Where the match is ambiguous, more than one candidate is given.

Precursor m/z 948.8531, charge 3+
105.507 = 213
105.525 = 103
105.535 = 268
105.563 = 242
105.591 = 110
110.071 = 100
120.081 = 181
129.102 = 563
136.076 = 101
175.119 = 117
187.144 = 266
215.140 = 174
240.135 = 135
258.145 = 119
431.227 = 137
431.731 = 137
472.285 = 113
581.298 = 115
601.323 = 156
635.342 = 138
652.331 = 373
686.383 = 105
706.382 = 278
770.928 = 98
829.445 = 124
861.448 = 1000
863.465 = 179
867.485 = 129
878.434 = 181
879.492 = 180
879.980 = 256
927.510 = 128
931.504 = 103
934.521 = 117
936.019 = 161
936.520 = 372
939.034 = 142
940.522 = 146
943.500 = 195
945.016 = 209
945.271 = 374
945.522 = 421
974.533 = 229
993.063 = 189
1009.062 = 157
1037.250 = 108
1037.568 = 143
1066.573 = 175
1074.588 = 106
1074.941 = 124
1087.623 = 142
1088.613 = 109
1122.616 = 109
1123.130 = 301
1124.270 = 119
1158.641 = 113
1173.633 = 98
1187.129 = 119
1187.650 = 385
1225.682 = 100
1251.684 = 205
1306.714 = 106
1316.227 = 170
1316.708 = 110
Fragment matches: {"y7": 861.448, "b12++": 706.382, "a2": 187.144, "y8": 974.533, "y16-NH3++": 943.500, "imm. F": 120.081, "b15++": 879.492, "b2": 215.140, "b16++": 936.019, "b5": 601.323, "y9": 1087.623, "y7++ iso1": 431.731, "y7++": 431.227, "b16-NH3++": 927.510, "b7": 829.445, "b20++": 1187.129, "y1": 175.119, "b4": 472.285, "y10": 1158.641, "b19++": 1122.616, "y22-H2O++": 1306.714, "imm. Y": 136.076}
Proposed peptide: TLEKEIDLAREIQFALLPYEIPSR
Probability correct: 99%
Alternatives: none
Theoretical neutral mass: 2843.5433 Da
Explained intensity: 35%
Source protein: Putative PAS/PAC sensor protein (Amuc_1516, B2ULF0)
Protein positions: 285-308
Species: Akkermansia muciniphila
Precursor neutral mass: 2843.537 Da
Order taken from the database: T1-L2, E3-K4, I6-D7, L8-I12, Q13-F14, P18-Y19, I21-S23

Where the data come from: The origin of the sample is Akkermansia muciniphila ATCC BAA-835. The study examines how the gut bacterium Akkermansia muciniphila MucT adapts at the proteome level to dietary proanthocyanidins, with attention to iron acquisition and xenosiderophore uptake. Cultures were grown in basal medium with cranberry PACs, grape skin PACs, urolithin A or a vehicle control, in triplicate, and harvested after 12 and 21 hours. Conditions of this sample: strain: MucT (ATCC BAA-835); material: cells; medium: basal medium; treatment: vehicle control; time: 12 h. The proteins were cleaved with trypsin. Mass spectrometer: Orbitrap Exploris 480. Fragmentation method: HCD.